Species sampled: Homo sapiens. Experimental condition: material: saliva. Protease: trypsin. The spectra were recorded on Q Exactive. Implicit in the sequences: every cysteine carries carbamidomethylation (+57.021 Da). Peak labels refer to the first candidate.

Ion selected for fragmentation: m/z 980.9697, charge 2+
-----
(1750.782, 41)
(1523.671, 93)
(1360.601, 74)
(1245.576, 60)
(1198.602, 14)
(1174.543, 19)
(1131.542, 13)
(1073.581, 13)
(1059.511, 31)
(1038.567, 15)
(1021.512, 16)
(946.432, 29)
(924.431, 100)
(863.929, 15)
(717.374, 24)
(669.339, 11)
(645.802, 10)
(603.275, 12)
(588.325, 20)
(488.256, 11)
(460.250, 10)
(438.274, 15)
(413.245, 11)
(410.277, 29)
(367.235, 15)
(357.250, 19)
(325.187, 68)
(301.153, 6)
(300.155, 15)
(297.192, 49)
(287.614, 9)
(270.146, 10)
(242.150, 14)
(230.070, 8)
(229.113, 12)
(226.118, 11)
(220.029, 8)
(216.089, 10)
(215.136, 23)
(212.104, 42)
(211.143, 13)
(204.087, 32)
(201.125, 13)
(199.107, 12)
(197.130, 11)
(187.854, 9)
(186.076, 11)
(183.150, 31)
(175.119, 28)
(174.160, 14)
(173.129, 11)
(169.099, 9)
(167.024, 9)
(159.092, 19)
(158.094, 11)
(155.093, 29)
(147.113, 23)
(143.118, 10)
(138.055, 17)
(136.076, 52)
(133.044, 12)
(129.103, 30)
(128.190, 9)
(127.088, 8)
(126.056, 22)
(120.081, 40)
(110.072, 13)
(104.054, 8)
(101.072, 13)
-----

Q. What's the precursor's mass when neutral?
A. 1959.925 Da, found by subtracting 1.00728 from the m/z and multiplying the difference by 2.

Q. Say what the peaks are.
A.
175.119	y1 +R
588.325	y4 +WVQ
717.374	y5 +E
946.432	y7 +ND
1059.511	y8 +L
1174.543	y9 +D
1245.576	y10 +A
1360.601	y11 +D
1523.671	y12 +Y
1750.782	y15 +GGI
924.431	y16^2 +P
211.143	b2 +IP
325.187	b4 +GG
438.274	b5 +I
158.094	y1-NH3
183.150	a2
297.192	a4
410.277	a5
212.104	int PGG
300.155	int ADL
603.275	int PGGIYD
101.072	imm. Q
136.076	imm. Y
159.092	imm. W

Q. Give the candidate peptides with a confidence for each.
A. IPGGIYDADLNDEWVQR
Match probability: 99%

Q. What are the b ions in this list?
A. b2, b4 and b5.

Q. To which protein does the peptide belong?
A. Cystatin-S (CST4, P01036), residues 30 to 46.

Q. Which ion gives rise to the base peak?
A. m/z: 924.431 | Ion: y16^2 | Description: the last 16 residues (PGGIYDADLNDEWVQR), charge 2+

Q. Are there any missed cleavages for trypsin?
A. No site was missed.